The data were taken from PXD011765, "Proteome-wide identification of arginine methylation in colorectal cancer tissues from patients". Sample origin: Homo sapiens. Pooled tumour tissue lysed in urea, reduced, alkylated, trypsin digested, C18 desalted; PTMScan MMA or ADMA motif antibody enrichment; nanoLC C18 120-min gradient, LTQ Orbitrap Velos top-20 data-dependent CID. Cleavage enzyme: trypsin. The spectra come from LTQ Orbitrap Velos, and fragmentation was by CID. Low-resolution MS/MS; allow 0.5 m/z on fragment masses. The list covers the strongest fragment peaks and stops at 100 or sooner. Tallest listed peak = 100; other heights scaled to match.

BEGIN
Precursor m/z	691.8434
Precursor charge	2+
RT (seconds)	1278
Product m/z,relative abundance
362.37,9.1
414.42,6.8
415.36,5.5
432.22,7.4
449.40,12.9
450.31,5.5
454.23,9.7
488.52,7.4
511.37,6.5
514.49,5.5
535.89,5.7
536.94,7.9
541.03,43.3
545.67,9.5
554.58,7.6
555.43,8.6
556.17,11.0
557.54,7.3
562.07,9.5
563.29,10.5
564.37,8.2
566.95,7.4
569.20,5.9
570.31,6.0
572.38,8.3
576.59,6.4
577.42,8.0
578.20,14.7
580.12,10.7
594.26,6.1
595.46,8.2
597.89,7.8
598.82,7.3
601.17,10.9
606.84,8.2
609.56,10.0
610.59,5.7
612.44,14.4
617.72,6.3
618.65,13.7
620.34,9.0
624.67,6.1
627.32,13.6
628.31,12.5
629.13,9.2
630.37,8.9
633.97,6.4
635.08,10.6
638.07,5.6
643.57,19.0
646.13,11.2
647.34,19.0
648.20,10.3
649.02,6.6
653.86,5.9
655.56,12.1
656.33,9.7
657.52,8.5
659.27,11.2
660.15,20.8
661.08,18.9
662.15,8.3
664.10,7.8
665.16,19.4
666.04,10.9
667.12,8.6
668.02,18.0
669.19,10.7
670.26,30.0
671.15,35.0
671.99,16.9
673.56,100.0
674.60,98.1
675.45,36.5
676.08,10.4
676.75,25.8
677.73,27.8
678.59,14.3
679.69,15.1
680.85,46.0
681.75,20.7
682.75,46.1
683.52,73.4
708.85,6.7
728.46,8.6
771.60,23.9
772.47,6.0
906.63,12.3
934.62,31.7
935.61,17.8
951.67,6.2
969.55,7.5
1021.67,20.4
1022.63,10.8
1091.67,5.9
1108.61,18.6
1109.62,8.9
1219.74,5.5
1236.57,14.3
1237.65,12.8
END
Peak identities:
362.37  y3
449.40  y4
612.44  y5
969.55  y9
414.42  b3
572.38  b5
643.57  b6
771.60  b7
934.62  b8
1021.67  b9
1108.61  b10
1236.57  b11
595.46  y5-NH3
951.67  y9-H2O
454.23  b4-NH3
554.58  b5-H2O
555.43  b5-NH3
1091.67  b10-NH3
1219.74  b11-NH3
682.75  p-H2O^2
772.47  b7+i
935.61  b8+i
1022.63  b9+i
1109.62  b10+i
1237.65  b11+i
Candidate peptides:
1. WGR[Methyl]GTAQYSSQK [99%]
Modified residues: methylation on R3
Molecular formula: C60H91N19O19
Calculated mass: 1381.6739 Da
Share of listed intensity explained: 23%
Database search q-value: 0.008
Organism: Homo sapiens